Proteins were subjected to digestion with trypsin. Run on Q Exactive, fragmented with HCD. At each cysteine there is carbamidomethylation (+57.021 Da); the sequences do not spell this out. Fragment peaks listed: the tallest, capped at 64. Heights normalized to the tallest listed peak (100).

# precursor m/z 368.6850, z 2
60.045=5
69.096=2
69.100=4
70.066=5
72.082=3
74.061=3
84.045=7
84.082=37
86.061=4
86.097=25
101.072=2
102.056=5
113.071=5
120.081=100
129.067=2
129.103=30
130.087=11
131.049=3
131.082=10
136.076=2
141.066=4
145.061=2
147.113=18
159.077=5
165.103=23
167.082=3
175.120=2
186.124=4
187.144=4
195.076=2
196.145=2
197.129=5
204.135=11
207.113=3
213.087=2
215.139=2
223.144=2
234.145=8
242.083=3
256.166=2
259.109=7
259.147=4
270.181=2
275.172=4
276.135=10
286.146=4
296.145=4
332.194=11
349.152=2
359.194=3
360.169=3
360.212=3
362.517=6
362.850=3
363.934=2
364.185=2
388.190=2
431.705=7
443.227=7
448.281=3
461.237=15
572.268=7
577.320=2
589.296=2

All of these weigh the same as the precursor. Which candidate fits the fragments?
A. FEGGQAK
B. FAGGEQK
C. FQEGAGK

C, i.e. FQEGAGK.

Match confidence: high
Explained peaks:
- imm E-H2O, 84.045
- imm K-NH3, 84.082
- imm Q, 101.072
- imm E, 102.056
- imm F, 120.081
- internal-GA, 129.067
- y1-H2O, 129.103
- y1-NH3, 130.087
- y1, 147.113
- y2-H2O, 186.124
- y2, 204.135
- b2-NH3, 259.109
- y3, 275.172
- b2, 276.135
- y6-H2O++, 286.146
- y4, 332.194
- precursor-NH3++, 360.169
- y5-H2O, 443.227
- y5, 461.237
- y6-NH3, 572.268
- y6, 589.296